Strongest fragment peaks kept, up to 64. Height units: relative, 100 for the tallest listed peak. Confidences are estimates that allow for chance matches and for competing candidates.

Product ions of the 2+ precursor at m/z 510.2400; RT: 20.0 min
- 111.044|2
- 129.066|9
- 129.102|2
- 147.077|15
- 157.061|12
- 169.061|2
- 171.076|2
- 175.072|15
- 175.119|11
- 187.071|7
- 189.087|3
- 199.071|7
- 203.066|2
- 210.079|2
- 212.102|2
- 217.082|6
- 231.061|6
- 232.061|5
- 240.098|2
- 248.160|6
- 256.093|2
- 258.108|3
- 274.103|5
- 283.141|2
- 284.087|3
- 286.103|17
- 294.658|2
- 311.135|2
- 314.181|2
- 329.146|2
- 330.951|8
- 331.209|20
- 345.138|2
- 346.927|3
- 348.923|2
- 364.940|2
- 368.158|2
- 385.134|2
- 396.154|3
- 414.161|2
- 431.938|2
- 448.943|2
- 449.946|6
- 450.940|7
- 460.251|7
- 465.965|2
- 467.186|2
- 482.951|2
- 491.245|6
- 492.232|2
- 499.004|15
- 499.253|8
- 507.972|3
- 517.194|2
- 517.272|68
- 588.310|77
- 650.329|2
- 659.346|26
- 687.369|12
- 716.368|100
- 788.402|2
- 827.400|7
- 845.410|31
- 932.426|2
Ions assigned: 129.066 -> GA internal; 147.077 -> a2; 157.061 -> b2-H2O; 169.061 -> EG-H2O internal; 175.072 -> b2; 175.119 -> y1; 187.071 -> EG internal; 189.087 -> SE-CO internal; 199.071 -> SE-H2O internal; 217.082 -> SE internal; 240.098 -> EGA-H2O internal; 256.093 -> SEG-H2O internal; 258.108 -> EGA internal; 274.103 -> SEG internal; 286.103 -> b3-H2O; 294.658 -> y6^2; 314.181 -> y3-NH3; 329.146 -> EGAA internal; 331.209 -> y3; 345.138 -> SEGA internal; 414.161 -> b5-H2O; 460.251 -> y4; 517.272 -> y5; 588.310 -> y6; 659.346 -> y7; 716.368 -> y8; 827.400 -> y9-H2O; 845.410 -> y9
Putative peptide: SSEGAAGEGVR
Conf.: 99%
Mods: none
Theoretical neutral mass: 1018.4680 Da
Precursor mass error: -2.5 ppm
Taxon: Homo sapiens
Measured neutral mass: 1018.465 Da
Order not fixed by the main ion series: G9-V10

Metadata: The sample material stems from Homo sapiens. These are HCD spectra.